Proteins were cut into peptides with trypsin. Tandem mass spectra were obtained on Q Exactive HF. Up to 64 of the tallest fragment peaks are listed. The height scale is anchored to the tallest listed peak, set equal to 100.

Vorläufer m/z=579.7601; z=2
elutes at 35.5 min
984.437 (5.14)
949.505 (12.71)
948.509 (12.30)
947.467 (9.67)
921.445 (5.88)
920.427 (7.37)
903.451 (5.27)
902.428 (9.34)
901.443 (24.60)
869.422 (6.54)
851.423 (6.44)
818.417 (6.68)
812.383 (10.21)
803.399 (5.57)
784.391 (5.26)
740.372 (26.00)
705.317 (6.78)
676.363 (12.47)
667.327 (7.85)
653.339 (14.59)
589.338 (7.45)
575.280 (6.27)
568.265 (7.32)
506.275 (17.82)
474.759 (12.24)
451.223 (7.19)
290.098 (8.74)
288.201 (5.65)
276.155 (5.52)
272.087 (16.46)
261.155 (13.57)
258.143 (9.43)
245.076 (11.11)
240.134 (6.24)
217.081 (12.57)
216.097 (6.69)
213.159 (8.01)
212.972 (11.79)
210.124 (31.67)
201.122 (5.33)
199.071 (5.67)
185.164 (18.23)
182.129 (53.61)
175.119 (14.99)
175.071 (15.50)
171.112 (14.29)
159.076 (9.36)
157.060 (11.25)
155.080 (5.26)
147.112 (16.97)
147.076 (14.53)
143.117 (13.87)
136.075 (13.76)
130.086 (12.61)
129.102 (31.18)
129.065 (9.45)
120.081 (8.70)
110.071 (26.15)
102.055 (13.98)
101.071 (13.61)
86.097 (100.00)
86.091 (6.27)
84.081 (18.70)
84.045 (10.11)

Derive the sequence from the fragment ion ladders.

The neutral mass calculated from the precursor m/z 579.7601 and charge 2+ is 1157.506 Da.

The y ladder begins at 19.018 (water plus a proton) and is read from the C-terminus:
y1 175.119: +156.101 = R
y2 288.201: +113.082 = L/I
y4 506.275: +218.074 = a mass that would fit A + M(+15.99), or M + S
y5 653.339: +147.064 = F
y6 740.372: +87.033 = S
y7 869.422: +129.050 = E
y8 984.437: +115.015 = D
Delta mass, final y ion to intact peptide (MH+): 174.08 = a mass that would fit S + S

b ladder, starting at 1.007 for a proton, read from the N-terminus:
b(n) 175.071: +174.064 = a mass that would fit C(+71.04), or S + S
b(n) 290.098: +115.027 = D

Together the steps give [174.064]DESF[218.074]LR, with each open stretch written as its mass. L is written for L/I.

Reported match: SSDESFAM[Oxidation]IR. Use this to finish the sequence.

- SS: calculated 174.064, observed 174.064
- AM[Oxidation]: calculated 218.073, observed 218.074
The peptide's calculated mass is 1157.502 Da.

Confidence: 99%
Fragment matches: 175.119 is y1 | 288.201 is y2 | 506.275 is y4 | 653.339 is y5 | 740.372 is y6 | 869.422 is y7 | 984.437 is y8 | 175.071 is b2 | 290.098 is b3 | 851.423 is y7-H2O | 157.060 is b2-H2O | 272.087 is b3-H2O | 147.076 is a2 | 84.045 is immonium E-H2O | 86.097 is immonium L/I | 102.055 is immonium E | 120.081 is immonium F